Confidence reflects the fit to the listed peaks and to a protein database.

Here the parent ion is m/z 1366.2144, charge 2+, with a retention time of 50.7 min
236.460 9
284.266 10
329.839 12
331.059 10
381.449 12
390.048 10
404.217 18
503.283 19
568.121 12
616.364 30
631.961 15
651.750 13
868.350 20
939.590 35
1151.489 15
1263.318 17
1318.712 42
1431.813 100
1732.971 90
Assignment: SYGFTDSQISTIITDYPLLLVADAK, probability 0.90
Modifications: none
Molecular formula: C125H195N27O41
Theoretical neutral mass: 2730.4004 Da
Precursor error: +5.1 ppm
Matched intensity: 72%
Backbone bonds with an ion: 7 of 24
Residues the ladder does not order: S1-I9, S10-I12, T14-Y16, P17-L19, A22-K25
Fragment ions: 1431.813 y13 | 1732.971 y16 | 1318.712 y12 | 939.590 y9 | 616.364 y6 | 868.350 b8-H2O | 503.283 y5 | 404.217 y4

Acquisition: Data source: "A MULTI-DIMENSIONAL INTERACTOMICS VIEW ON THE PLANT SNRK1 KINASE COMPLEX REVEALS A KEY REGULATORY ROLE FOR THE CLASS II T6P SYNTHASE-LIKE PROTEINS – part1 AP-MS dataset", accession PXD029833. The sample was prepared from Arabidopsis thaliana. Digestion enzyme: trypsin.